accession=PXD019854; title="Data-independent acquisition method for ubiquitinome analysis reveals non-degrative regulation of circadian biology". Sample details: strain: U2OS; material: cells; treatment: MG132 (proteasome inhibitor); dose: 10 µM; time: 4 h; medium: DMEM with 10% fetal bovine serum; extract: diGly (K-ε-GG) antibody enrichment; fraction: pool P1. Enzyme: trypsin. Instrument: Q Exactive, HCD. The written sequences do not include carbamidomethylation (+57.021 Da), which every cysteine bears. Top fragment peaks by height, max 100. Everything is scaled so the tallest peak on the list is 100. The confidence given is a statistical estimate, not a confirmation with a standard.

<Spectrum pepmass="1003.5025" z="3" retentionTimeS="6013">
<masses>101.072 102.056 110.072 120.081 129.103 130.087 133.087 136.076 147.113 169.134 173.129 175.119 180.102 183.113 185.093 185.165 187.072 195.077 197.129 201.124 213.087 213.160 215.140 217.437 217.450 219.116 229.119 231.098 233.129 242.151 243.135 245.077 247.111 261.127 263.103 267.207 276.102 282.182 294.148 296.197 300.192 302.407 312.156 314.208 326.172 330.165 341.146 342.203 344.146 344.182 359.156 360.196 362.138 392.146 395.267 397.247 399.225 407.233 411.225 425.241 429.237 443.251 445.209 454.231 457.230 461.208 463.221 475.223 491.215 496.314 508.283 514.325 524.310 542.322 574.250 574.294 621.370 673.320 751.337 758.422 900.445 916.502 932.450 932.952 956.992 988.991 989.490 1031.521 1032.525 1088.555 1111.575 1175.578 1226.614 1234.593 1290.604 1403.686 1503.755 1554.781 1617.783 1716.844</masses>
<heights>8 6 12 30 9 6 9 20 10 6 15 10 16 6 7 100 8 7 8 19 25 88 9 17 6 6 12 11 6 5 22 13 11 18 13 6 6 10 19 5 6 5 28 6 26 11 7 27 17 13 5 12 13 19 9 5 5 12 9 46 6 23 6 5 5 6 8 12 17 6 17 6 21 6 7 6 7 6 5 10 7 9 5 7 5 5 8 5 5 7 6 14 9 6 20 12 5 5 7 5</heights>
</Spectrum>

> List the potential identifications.
VLETVFDEVIM(ox)VDVLDSGDSAHLTLM(ox)K
Assignment confidence: near certain, 99%

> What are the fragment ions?
102.056 = Imm-E, 110.072 = Imm-H, 120.081 = Imm-F, 129.103 = y1-H2O, 130.087 = y1-NH3, 147.113 = y1, 173.129 = internal TV-CO, 183.113 = internal TV-H2O, 185.165 = a2, 197.129 = internal LT-H2O, 201.124 = internal TV, 213.087 = internal ET-H2O, 213.160 = b2, 215.140 = internal LT, 219.116 = internal M(ox)V-CO, 229.119 = internal EV, 231.098 = internal ET, 243.135 = internal LE, 245.077 = internal DE, 247.111 = internal M(ox)V, 261.127 = internal IM(ox), 263.103 = internal FD, 294.148 = y2, 312.156 = internal ETV-H2O, 314.208 = a3, 326.172 = internal LET-H2O, 330.165 = internal ETV, 342.203 = b3, 344.146 = internal DEV, 344.182 = internal LET, 360.196 = internal VIM(ox), 362.138 = internal M(ox)VD, 392.146 = internal FDE, 407.233 = y3, 425.241 = b4-H2O, 443.251 = b4, 457.230 = internal DEVI, 461.208 = internal M(ox)VDV, 463.221 = internal TVFD, 475.223 = internal IM(ox)VD, 491.215 = internal VFDE, 508.283 = y4, 514.325 = a5, 524.310 = b5-H2O, 542.322 = b5, 621.370 = y5, 758.422 = y6, 900.445 = y17-CH4SO^2, 916.502 = y8, 932.450 = y17^2, 932.952 = y17^2+i, 956.992 = y18-CH4SO^2, 988.991 = y18^2, 989.490 = y18^2+i, 1031.521 = y9, 1032.525 = b9, 1088.555 = y10, 1111.575 = y11-CH4SO, 1175.578 = y11, 1290.604 = y12, 1403.686 = y13, 1617.783 = y15, 1716.844 = y16

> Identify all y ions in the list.
y1, y2, y3, y4, y5, y6, y8, y9, y10, y11, y12, y13, y15, y16, y17 and y18.

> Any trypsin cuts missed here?
No missed sites.

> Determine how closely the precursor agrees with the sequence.
With a calculated m/z of 1003.4996, the error comes to +2.9 ppm.

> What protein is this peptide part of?
Glycogenin-1 (GYG1, P46976), residues 50 to 76.